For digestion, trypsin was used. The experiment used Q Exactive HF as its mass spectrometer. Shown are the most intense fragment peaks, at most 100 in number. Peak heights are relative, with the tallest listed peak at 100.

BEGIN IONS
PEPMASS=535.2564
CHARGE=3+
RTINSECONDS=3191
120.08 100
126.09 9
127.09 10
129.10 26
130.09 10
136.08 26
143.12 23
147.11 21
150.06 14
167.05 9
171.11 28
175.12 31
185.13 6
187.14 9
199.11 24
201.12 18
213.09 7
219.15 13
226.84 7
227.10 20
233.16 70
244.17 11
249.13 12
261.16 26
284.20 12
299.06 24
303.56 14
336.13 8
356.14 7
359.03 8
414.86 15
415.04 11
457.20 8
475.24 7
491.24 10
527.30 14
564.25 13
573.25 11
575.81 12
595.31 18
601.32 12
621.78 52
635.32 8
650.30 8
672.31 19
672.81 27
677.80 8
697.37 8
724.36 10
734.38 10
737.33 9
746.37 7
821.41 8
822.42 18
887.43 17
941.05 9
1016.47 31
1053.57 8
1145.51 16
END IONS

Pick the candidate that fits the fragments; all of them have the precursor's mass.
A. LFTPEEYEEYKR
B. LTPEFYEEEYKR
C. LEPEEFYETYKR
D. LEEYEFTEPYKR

Option A, LFTPEEYEEYKR. Number of matched b and y ions: 10 for A, 4 for B, 1 for C and 1 for D.

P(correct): 90%
Identified fragments:
120.08,imm F
233.16,a2
621.78,y9^2+
175.12,y1
1016.47,y7
171.11,internal TP-28
672.81,y10^2+ isotope
261.16,b2
136.08,imm Y
199.11,internal TP
227.10,internal PE
672.31,y10^2+
595.31,y4
887.43,y6
1145.51,y8
414.86,y9^3+
564.25,y8-18^2+
249.13,internal FT
573.25,y8^2+
724.36,y5
737.33,y11-17^2+
457.20,internal TPEE